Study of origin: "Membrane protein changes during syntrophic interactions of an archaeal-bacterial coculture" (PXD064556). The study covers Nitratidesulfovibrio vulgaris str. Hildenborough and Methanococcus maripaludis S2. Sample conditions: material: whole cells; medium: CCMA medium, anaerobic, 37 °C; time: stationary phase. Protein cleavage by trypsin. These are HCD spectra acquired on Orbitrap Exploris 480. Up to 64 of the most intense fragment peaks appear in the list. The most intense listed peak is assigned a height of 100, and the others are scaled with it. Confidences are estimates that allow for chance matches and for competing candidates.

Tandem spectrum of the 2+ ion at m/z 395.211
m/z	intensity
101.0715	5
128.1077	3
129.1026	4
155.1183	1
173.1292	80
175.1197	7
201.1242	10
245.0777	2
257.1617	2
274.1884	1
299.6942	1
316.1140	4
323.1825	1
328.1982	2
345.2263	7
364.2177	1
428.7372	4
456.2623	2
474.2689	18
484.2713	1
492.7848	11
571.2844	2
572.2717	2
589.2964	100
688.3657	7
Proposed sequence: TVDEAVR, 0.99
Calculated mass: 788.4028 Da
Bond coverage: 6 of 6
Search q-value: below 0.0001
Source protein: Thiazole synthase (thiG, Q72AA3)
Taxon: Nitratidesulfovibrio vulgaris
Order not shown by the fragments: none
Peak labels:
101.0715	5	?
128.1077	3	?
129.1026	4	?
155.1183	1	?
173.1292	80	a(2)
175.1197	7	y(1)
201.1242	10	b(2)
245.0777	2	DE internal
257.1617	2	y(2)-NH3
274.1884	1	y(2)
299.6942	1	?
316.1140	4	DEA internal
323.1825	1	?
328.1982	2	y(3)-NH3
345.2263	7	y(3)
364.2177	1	?
428.7372	4	?
456.2623	2	y(4)-H2O
474.2689	18	y(4)
484.2713	1	?
492.7848	11	?
571.2844	2	y(5)-H2O
572.2717	2	y(5)-NH3
589.2964	100	y(5)
688.3657	7	y(6)